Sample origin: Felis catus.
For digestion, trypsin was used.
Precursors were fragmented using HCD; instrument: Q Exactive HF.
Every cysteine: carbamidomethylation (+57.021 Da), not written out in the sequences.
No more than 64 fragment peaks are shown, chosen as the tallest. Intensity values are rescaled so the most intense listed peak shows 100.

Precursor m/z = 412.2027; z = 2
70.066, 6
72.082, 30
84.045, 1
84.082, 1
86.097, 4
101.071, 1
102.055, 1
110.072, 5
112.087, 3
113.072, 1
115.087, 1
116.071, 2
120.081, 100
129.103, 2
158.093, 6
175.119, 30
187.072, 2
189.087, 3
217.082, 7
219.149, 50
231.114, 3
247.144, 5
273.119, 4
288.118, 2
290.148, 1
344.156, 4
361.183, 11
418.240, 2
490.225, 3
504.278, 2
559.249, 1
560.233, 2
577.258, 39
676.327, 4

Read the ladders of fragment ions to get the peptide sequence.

The uncharged mass of the precursor at m/z 412.2027 (2+) is 822.391 Da.

The y-ion series, read from the C-terminus, with a start of 19.018 (water plus a proton):
y1 175.119: +156.101 = R
y2 290.148: +115.029 = D
y3 361.183: +71.035 = A
y4 490.225: +129.042 = E
y5 577.258: +87.033 = S
y6 676.327: +99.069 = V
Whole peptide (MH+) minus the last y ion: 147.07 = F

The match is the peptide FVSEADR. Its calculated mass is 822.387 Da.

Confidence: 0.99
Peak annotations: 72.08 is imm(V), 84.05 is imm(E-H2O), 102.06 is imm(E), 112.09 is imm(R-NH3), 120.08 is imm(F), 158.09 is y1-NH3, 175.12 is y1, 187.07 is internal AD, 189.09 is internal SE-CO, 217.08 is internal SE, 219.15 is a2, 247.14 is b2, 273.12 is y2-NH3, 288.12 is internal SEA, 290.15 is y2, 344.16 is y3-NH3, 361.18 is y3, 490.23 is y4, 559.25 is y5-H2O, 560.23 is y5-NH3, 577.26 is y5, 676.33 is y6